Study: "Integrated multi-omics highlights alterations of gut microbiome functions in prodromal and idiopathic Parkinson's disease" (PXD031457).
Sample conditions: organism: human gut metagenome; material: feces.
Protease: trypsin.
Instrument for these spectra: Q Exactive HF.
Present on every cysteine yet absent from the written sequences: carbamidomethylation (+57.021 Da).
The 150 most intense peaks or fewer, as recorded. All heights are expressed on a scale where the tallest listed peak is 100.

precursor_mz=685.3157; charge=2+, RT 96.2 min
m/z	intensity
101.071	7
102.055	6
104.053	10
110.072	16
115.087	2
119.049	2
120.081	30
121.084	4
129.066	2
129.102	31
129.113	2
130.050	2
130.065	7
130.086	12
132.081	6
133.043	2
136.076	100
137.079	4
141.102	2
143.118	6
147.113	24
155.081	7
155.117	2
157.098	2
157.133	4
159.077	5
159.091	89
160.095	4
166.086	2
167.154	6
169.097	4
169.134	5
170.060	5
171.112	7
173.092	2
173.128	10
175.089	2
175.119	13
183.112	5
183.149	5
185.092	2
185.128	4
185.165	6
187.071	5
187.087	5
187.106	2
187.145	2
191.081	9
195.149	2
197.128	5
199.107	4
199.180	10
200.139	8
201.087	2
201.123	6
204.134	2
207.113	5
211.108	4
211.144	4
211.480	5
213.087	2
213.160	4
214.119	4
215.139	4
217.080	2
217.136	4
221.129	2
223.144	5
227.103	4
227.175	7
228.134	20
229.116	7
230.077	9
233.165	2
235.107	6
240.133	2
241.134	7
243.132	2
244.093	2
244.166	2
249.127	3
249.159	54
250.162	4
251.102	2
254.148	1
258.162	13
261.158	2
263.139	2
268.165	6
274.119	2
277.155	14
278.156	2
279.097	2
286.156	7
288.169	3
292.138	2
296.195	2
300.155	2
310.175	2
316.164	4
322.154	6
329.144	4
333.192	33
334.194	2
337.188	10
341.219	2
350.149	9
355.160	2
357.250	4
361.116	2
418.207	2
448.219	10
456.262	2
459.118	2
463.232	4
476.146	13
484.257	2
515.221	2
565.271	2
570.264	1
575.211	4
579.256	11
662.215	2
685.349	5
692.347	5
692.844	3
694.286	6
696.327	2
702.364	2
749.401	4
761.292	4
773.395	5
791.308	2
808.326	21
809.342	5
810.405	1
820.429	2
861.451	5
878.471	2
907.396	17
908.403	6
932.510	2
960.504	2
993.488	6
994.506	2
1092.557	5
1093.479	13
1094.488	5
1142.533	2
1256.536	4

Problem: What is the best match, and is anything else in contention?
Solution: IYWVNDMDWK
Confidence: 99%
Also possible: none in contention

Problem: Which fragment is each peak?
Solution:
| m/z | ion |
|---|---|
| 104.05 | immonium M |
| 129.10 | y1-H2O |
| 130.09 | y1-NH3 |
| 136.08 | immonium Y |
| 137.08 | immonium Y isotope |
| 147.11 | y1 |
| 159.09 | immonium W |
| 160.10 | immonium W isotope |
| 214.12 | VN internal |
| 230.08 | ND internal |
| 249.16 | a2 |
| 250.16 | a2 isotope |
| 258.16 | WV-CO internal |
| 277.16 | b2 |
| 278.16 | b2 isotope |
| 286.16 | WV internal |
| 316.16 | y2-NH3 |
| 322.15 | YW-CO internal |
| 329.14 | VND internal |
| 333.19 | y2 |
| 334.19 | y2 isotope |
| 350.15 | YW internal |
| 361.12 | NDM internal |
| 448.22 | y3 |
| 463.23 | b3 |
| 476.15 | NDMD internal |
| 515.22 | WVND internal |
| 579.26 | y4 |
| 694.29 | y5 |
| 791.31 | y6-NH3 |
| 808.33 | y6 |
| 907.40 | y7 |
| 908.40 | y7 isotope |
| 1093.48 | y8 |
| 1094.49 | y8 isotope |
| 1256.54 | y9 |

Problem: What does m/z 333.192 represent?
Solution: What appears at m/z 333.192 is y2, namely the last 2 residues (WK), charge 1+.

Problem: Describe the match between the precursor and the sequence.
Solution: Theoretical m/z 685.3159; mass error -0.3 ppm.